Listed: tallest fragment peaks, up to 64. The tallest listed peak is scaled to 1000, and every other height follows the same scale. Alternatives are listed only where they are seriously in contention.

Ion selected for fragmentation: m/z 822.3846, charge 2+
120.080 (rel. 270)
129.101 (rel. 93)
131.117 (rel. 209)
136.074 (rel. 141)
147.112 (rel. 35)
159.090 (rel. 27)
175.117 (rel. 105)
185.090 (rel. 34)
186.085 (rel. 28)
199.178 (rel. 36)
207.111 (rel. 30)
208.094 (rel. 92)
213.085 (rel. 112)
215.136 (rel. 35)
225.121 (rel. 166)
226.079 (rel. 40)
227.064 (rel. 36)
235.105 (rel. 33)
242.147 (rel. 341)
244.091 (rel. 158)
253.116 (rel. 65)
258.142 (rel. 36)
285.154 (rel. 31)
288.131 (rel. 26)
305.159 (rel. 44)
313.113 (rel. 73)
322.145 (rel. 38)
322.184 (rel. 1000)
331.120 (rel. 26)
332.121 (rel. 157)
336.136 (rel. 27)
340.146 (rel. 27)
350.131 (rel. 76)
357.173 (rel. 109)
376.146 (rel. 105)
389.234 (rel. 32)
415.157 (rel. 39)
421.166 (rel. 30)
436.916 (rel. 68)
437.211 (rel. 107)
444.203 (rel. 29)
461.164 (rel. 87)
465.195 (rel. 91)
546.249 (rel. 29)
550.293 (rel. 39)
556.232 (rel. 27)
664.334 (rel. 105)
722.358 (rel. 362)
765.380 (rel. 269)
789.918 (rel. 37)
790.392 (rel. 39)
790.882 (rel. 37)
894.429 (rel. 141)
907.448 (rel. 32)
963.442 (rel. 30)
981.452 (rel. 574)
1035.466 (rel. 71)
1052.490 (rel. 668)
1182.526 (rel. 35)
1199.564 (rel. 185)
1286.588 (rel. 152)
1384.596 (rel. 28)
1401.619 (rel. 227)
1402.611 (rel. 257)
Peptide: LQDSFASETNLDFR via the M+1 peak
Chance of being right: 90%
PTMs: none | Monoisotopic mass: 1641.7635 Da | Matched intensity: 72% | Bonds covered: 12 of 13 | Precursor neutral mass: 1642.755 Da (M+1 peak) | Order not shown by the fragments: L1-Q2
Fragment matches:
- imm F, 120.080
- y(1), 175.117
- internal-SF-CO, 207.111
- b(2)-NH3, 225.121
- internal-SF, 235.105
- b(2), 242.147
- internal-QD, 244.091
- y(2)-NH3, 305.159
- internal-QDS-H2O, 313.113
- y(2), 322.184
- internal-QDS, 331.120
- internal-DSF-H2O, 332.121
- b(3)-NH3, 340.146
- internal-DSF, 350.131
- b(3), 357.173
- internal-DSFA, 421.166
- y(3), 437.211
- b(4), 444.203
- y(4), 550.293
- y(5), 664.334
- y(6), 765.380
- y(7), 894.429
- y(8)-H2O, 963.442
- y(8), 981.452
- y(9)-NH3, 1035.466
- y(9), 1052.490
- y(10)-NH3, 1182.526
- y(10), 1199.564
- y(11), 1286.588
- y(12)-NH3, 1384.596
- y(12), 1401.619
- y(12) isotope, 1402.611

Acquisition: Organism of origin: Homo sapiens. Proteins were cut into peptides with trypsin. The fragments were produced by HCD.